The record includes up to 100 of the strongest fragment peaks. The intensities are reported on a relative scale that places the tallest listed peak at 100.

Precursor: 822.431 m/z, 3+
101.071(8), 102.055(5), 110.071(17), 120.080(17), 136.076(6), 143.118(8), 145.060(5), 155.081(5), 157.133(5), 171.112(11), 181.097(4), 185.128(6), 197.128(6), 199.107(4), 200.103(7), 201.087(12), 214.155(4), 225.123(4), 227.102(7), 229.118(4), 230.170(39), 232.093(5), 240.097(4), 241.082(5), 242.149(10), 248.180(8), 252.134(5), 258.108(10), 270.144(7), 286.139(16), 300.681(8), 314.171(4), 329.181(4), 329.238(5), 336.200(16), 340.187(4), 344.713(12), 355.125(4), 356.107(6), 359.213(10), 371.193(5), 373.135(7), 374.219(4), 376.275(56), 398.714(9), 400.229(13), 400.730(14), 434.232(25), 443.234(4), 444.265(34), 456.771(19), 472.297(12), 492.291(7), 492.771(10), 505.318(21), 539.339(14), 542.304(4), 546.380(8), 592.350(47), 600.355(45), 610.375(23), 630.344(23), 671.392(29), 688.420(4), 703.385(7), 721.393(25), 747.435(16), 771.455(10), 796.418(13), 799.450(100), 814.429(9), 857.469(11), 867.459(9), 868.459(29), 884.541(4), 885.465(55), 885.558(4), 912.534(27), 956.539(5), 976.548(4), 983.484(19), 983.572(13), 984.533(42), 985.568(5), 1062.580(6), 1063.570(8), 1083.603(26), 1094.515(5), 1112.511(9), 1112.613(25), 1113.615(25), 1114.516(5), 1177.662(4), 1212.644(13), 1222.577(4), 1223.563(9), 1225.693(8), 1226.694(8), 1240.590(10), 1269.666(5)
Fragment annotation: 376.28 -> y1, 505.32 -> y2, 592.35 -> y3, 721.39 -> y4, 868.46 -> y5, 983.48 -> y6, 1240.59 -> y8, 359.21 -> b1, 472.30 -> b2, 600.36 -> b3, 671.39 -> b4, 799.45 -> b5, 912.53 -> b6, 983.57 -> b7, 1112.61 -> b8, 1225.69 -> b9, 703.39 -> y4-H2O, 1094.52 -> y7-H2O, 1222.58 -> y8-H2O, 1223.56 -> y8-NH3, 771.46 -> a5, 884.54 -> a6, 314.17 -> internal IAE, 355.13 -> internal QED-H2O, 371.19 -> internal ELQ, 373.14 -> internal QED, 101.07 -> immonium Q, 102.06 -> immonium E, 120.08 -> immonium F, 230.17 -> intact tag, 1113.62 -> b8 M+1, 1226.69 -> b9 M+1
Suggested sequence: [+229.1629]-ELQAQIAELQEDFESEK[+229.1629]
Estimated confidence: firm
Formula: C102[13C]8H175N23[15N]2O38; Monoisotopic mass: 2464.2739 Da; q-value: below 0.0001; Protein: Myosin heavy chain 10 (MYH10, A0ABI7Z1Y0); Location: 1136-1152; Species: Felis catus; Stretches of unproven order: Q10-E11

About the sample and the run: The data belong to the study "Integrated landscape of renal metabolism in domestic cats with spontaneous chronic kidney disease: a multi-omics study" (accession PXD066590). Organism: Felis catus. Proteins were cut into peptides with trypsin. The spectra were recorded on Orbitrap Fusion Lumos.